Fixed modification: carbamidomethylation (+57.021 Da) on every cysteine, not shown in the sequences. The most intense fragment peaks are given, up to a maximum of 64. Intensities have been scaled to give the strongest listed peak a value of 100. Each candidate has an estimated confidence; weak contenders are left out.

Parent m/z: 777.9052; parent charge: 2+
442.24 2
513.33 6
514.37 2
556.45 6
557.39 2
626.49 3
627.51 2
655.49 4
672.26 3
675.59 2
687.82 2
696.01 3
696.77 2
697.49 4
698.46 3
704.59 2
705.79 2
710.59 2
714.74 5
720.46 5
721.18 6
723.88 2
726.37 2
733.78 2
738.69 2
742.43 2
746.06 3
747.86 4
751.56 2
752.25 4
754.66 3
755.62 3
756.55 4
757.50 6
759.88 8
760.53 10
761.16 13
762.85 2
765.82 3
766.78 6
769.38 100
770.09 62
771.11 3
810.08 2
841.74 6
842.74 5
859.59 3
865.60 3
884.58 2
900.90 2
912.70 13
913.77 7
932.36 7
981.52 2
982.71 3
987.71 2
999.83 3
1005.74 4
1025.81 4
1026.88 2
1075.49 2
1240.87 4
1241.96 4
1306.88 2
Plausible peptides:
1. QWSGAIASVVGNTHK - 99%
Molecular formula: C68H107N21O21 | Precursor error: +0.5 ppm | Matched intensity: 41% | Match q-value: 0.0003 | Protein match: Laminin G domain-containing protein (SELMODRAFT_421556, D8SFM7) | Organism: Selaginella moellendorffii | Stretches of unproven order: Q1-W2, S3-A5, A7-S8, G11-K15
Peak assignments: 556.45 [y5], 557.39 [y5 13C], 626.49 [b6-NH3], 655.49 [y6], 697.49 [b7-NH3], 754.66 [y7], 769.38 [precursor-H2O^2], 912.70 [y9], 913.77 [y9 13C], 982.71 [b10-NH3], 999.83 [b10], 1025.81 [y10], 1026.88 [y10 13C], 1240.87 [y13], 1241.96 [y13 13C]

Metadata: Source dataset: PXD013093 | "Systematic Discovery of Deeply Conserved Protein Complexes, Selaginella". The biological material was derived from Selaginella moellendorffii. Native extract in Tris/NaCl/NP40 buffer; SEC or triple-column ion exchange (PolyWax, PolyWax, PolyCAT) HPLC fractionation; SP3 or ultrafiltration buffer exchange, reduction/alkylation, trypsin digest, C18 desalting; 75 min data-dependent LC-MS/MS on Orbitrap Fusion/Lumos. Sample conditions: run type: fraction series; material: green tissue; extract: native protein extract, size exclusion chromatography; fraction: SEC fraction 30. Protein cleavage by trypsin. The instrument was Orbitrap Fusion Lumos. Fragments were measured at unit resolution, so match them within 0.5 m/z.